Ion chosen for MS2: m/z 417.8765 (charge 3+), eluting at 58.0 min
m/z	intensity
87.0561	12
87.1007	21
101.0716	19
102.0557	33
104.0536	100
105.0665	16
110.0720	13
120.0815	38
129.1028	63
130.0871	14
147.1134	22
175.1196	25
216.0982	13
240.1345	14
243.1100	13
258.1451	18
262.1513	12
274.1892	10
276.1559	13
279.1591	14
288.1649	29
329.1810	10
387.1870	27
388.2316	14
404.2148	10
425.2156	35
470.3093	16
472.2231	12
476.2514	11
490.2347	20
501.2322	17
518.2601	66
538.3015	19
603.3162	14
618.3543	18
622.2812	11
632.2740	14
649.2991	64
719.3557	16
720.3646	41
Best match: GGREDQALYSR, 0.90
Mods: none | Monoisotopic mass: 1250.6004 Da | Precursor error: +5.8 ppm | Share of listed intensity explained: 21% | From protein: 5-hydroxymethyl-dUMP N-hydrolase (Dnph1, Q80VJ3) | Measured neutral mass: 1250.608 Da | Residues whose order the peaks leave open: G1-A7
Ions assigned:
87.0561	12	a2
87.1007	21	?
101.0716	19	Imm-Q
102.0557	33	Imm-E
104.0536	100	?
105.0665	16	?
110.0720	13	?
120.0815	38	?
129.1028	63	?
130.0871	14	?
147.1134	22	?
175.1196	25	y1
216.0982	13	?
240.1345	14	?
243.1100	13	?
258.1451	18	?
262.1513	12	y2
274.1892	10	?
276.1559	13	?
279.1591	14	?
288.1649	29	?
329.1810	10	?
387.1870	27	?
388.2316	14	?
404.2148	10	?
425.2156	35	y3
470.3093	16	?
472.2231	12	?
476.2514	11	?
490.2347	20	?
501.2322	17	?
518.2601	66	?
538.3015	19	y4
603.3162	14	?
618.3543	18	?
622.2812	11	?
632.2740	14	?
649.2991	64	?
719.3557	16	?
720.3646	41	y6-NH3

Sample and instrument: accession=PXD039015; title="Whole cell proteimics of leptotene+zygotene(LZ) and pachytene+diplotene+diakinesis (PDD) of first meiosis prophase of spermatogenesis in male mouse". The sample derives from Mus musculus. The enzyme used for digestion was trypsin. Acquisition details: instrument Q Exactive Plus, fragmentation HCD.